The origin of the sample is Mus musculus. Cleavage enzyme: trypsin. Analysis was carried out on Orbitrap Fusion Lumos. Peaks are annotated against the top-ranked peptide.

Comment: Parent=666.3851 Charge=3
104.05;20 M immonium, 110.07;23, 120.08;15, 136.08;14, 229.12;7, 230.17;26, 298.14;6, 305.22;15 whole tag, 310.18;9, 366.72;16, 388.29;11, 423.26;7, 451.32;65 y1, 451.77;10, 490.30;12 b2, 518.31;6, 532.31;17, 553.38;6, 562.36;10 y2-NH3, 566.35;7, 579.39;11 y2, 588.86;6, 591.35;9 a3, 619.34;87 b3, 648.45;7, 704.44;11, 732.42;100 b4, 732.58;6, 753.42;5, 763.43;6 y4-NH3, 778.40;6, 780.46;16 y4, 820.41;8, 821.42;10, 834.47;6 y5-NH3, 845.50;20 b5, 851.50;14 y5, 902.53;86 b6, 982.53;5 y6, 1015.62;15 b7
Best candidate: [+304.2071]-GQELIGLMANSQK[+304.2071], high
Chemical formula: C74[13C]14H151N19[15N]4O26S
Error: +3.1 ppm
Intensity explained: 67%
Backbone bonds with an ion: 10 of 12
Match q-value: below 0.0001
Precursor neutral mass: 1996.133 Da
Residues whose order the peaks leave open: G1-Q2, N10-S11